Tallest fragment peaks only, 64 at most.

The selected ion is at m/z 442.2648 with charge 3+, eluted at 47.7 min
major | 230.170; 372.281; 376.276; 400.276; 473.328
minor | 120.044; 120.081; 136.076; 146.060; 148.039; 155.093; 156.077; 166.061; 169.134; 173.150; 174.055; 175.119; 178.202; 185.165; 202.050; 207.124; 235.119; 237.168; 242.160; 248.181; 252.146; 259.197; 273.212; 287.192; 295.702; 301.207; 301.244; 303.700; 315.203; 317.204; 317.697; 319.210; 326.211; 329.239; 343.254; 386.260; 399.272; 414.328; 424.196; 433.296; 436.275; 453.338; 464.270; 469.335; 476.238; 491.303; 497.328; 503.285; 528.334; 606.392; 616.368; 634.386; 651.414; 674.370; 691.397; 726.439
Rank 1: [TMT6plex]-GLPHW[Dioxidation]PK[TMT6plex] - high
Mods: a TMT 6/10/11-plex tag on the N-terminus, dioxidation on W5 and a TMT 6/10/11-plex tag on K7
Precursor mass error: +1.6 ppm
Backbone bonds with an ion: 6 of 6
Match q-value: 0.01
Neutral mass: 1323.773 Da
Order not shown by the fragments: none
Fragment assignments: 376.276 [y1+]; 473.328 [y2+]; 237.168 [y2++]; 691.397 [y3+]; 287.192 [b1+]; 400.276 [b2+]; 497.328 [b3+]; 634.386 [b4+]; 317.697 [b4++]; 674.370 [y3-NH3+]; 259.197 [a1+]; 372.281 [a2+]; 469.335 [a3+]; 606.392 [a4+]; 207.124 [internal-PH-CO]; 235.119 [internal-PH]; 230.170 [tag ion]

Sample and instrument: The sample material stems from Mus musculus. Recorded for this sample: run type: fraction series; material: liver; genotype: Hlcs floxed; time: 24 h fasted; tmt mix: eGFP-injected control and iCre-injected Hlcs liver knockout; fraction: 12. The enzyme used for digestion was trypsin. Acquisition: HCD on Orbitrap Fusion Lumos.